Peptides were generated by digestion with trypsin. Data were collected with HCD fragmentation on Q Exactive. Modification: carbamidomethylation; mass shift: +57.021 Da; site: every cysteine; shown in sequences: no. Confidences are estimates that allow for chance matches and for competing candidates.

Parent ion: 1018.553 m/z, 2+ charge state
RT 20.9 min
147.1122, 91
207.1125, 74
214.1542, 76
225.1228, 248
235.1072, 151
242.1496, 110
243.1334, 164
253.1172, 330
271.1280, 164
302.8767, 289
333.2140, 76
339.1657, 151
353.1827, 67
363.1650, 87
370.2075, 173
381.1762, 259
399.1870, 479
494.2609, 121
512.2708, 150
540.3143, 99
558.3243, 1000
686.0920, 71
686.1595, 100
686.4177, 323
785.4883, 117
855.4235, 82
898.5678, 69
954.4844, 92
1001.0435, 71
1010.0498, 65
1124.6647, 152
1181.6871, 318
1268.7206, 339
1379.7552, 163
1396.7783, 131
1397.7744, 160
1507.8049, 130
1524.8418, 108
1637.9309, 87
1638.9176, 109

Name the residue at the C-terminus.
Lysine (K)

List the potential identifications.
[Acetyl]-EVQLQQSGPELVKPGASVK - 99%

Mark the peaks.
* 558.32 = y6
* 399.19 = b3
* 1268.72 = y13
* 253.12 = b2-H2O
* 686.42 = y7
* 1181.69 = y12
* 381.18 = b3-H2O
* 370.21 = internal QLQ
* 271.13 = b2
* 243.13 = a2
* 1379.76 = y14-NH3
* 1397.77 = y14 M+1
* 1124.66 = y11
* 512.27 = b4
* 1396.78 = y14
* 1507.80 = y15-NH3
* 494.26 = b4-H2O
* 785.49 = y8
* 242.15 = internal QL
* 1524.84 = y15
* 540.31 = y6-H2O
* 147.11 = y1
* 1637.93 = y16
* 855.42 = b7
* 214.15 = internal QL-CO
* 333.21 = y3
* 898.57 = y9
* 1010.05 = precursor-NH3 2+

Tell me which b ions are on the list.
b2, b3, b4 and b7.

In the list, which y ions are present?
y1, y3, y6, y7, y8, y9, y11, y12, y13, y14, y15 and y16.

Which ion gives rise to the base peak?
The ion observed at m/z 558.3243 is y6. It represents the last 6 residues (PGASVK), charge 1+.